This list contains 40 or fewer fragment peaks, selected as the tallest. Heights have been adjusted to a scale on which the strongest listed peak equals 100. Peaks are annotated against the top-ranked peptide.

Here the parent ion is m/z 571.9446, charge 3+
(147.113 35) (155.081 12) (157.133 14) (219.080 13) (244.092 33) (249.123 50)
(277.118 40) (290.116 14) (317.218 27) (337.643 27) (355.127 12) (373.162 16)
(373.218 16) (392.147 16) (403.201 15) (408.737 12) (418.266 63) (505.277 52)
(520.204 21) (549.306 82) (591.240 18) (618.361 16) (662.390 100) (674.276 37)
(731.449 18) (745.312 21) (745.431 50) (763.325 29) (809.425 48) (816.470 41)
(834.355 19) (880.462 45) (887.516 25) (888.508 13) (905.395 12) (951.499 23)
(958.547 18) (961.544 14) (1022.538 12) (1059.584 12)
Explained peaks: y6 (662.390), y5 (549.306), y4 (418.266), y7-CH4SO (745.431), a2 (249.123), y7 (809.425), y8 (880.462), b2 (277.118), b6-H2O (674.276), y1 (147.113), internal-DQ (244.092), b7 (763.325), y3 (317.218), y9 (951.499), b4 (520.204), b7-H2O (745.312), b8 (834.355), b5 (591.240), b3 (392.147), internal-AAM(+15.99)L (403.201), internal-AAM(+15.99) (290.116), internal-AM(+15.99) (219.080), b9 (905.395), y10 (1022.538), y11-CH4SO (1059.584)
Proposed sequence: FEDQATAAAM(+15.99)LMTGIK (very strong)
Chemical formula: C73H120N18O25S2
Mass error: +0.4 ppm
Explained intensity: 73%
Bond coverage: 13 of 15
Source protein: ATP synthase subunit beta (atpD, Q6MGM7)
Taxon: Bdellovibrio bacteriovorus
Measured neutral mass: 1712.812 Da

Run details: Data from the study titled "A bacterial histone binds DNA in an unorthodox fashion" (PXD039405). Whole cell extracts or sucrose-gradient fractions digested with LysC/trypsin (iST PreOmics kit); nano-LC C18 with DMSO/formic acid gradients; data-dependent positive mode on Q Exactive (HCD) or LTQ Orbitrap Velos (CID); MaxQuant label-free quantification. Sample conditions: organism: Bdellovibrio bacteriovorus; material: cells; extract: whole cell extract; method: Q Exactive, HCD, 120 min gradient. Digestion protease: trypsin. Fragmentation | HCD.